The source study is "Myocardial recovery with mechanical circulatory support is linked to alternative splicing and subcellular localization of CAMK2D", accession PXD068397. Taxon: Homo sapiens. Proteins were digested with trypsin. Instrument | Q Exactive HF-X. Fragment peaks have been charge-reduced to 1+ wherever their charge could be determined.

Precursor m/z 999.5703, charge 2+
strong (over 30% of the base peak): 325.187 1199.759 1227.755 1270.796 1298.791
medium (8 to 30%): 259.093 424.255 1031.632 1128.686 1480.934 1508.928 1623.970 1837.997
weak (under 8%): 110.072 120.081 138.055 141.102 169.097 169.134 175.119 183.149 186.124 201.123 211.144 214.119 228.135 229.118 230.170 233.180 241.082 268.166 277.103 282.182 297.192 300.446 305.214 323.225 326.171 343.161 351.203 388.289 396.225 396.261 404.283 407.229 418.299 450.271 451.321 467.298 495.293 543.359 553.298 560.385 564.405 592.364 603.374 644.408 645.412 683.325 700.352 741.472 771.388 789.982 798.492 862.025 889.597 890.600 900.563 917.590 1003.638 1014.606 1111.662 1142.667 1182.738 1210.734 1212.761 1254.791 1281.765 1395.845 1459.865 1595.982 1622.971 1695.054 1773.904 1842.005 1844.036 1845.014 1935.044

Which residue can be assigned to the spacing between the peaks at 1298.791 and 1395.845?
Taking the difference yields 97.054, in agreement with proline (P), residue mass 97.053.

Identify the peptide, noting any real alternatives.
(+304.21)-VRPLFNPVAPLNVEE (confidence 0.99)

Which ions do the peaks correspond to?
277.103 y2, 700.352 y6, 771.388 y7, 404.283 b1, 560.385 b2, 917.590 b5, 1031.632 b6, 1128.686 b7, 1227.755 b8, 1298.791 b9, 1395.845 b10, 1508.928 b11, 1622.971 b12, 259.093 y2-H2O, 683.325 y6-NH3, 543.359 b2-NH3, 900.563 b5-NH3, 1014.606 b6-NH3, 1111.662 b7-NH3, 1210.734 b8-NH3, 1281.765 b9-NH3, 889.597 a5, 1003.638 a6, 1199.759 a8, 1270.796 a9, 1480.934 a11, 141.102 internal AP-CO, 169.097 internal AP, 183.149 internal PL-CO, 186.124 internal NV-CO, 201.123 internal VE-CO, 211.144 internal PL, 214.119 internal NV, 228.135 internal LN, 229.118 internal VE, 268.166 internal PVA, 282.182 internal APL, 325.187 internal PLN, 343.161 internal NVE, 396.225 internal APLN, 424.255 internal PLNV, 553.298 internal PLNVE, 120.081 imm F, 305.214 whole tag, 890.600 a5 isotope

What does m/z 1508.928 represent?
Assignment for m/z 1508.928: b11, i.e. the first 11 residues (VRPLFNPVAPL), charge 1+.

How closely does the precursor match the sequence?
Compared with the calculated m/z (999.5708), the error amounts to -0.5 ppm.

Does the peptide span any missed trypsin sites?
Missed cleavages: none.